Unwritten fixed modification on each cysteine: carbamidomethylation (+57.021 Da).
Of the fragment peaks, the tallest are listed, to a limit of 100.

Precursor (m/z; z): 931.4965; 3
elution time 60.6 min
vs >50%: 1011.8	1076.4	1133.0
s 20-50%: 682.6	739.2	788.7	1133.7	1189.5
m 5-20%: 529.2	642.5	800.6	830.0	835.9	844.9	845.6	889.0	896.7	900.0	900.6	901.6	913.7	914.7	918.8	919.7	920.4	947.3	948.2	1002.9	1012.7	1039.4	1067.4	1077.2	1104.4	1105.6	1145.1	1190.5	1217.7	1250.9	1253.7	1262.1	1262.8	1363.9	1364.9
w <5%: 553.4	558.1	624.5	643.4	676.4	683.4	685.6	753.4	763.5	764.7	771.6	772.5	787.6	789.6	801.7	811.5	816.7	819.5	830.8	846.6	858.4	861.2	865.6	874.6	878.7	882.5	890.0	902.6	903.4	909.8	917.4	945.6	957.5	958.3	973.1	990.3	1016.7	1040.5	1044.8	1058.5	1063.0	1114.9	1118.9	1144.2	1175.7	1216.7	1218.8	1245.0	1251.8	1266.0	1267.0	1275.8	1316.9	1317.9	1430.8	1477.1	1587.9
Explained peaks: 685.6 y(6) | 800.6 y(7) | 1363.9 y(12) | 682.6 y(12)(2+) | 1477.1 y(13) | 739.2 y(13)(2+) | 788.7 y(14)(2+) | 918.8 y(16)(2+) | 947.3 y(17)(2+) | 1011.8 y(18)(2+) | 1076.4 y(19)(2+) | 1133.0 y(20)(2+) | 1189.5 y(21)(2+) | 1317.9 y(23)(2+) | 642.5 b(6) | 771.6 b(7) | 900.6 b(8) | 957.5 b(9) | 1217.7 b(11) | 1316.9 b(12) | 1067.4 y(19)-18(2+) | 624.5 b(6)-18 | 801.7 y(7) 13C | 901.6 b(8) 13C | 958.3 b(9) 13C | 1218.8 b(11) 13C | 1364.9 y(12) 13C
Suggested sequence: ASEQLLEEGFIVLPYTSDDVVLARK
Estimated confidence: 99%
PTMs: none
Elemental formula: C126H202N30O41
Mass error: +1.2 ppm
Share of listed intensity explained: 55%
Bond coverage: 12 of 24
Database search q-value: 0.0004
Residues the ladder does not order: A1-S2, E3-Q4, F10-I11, P14-D18, V20-K25

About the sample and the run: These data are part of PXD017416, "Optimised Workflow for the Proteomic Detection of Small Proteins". Derived from Bacillus subtilis subsp. subtilis str. 168. Conditions of this sample: strain: 168 trp+; material: cells (intracellular proteins); extract: Lys-C digest; method: LTQ Orbitrap Elite, CID. Fragmentation was carried out by CID. Fragment tolerance: 0.5 m/z.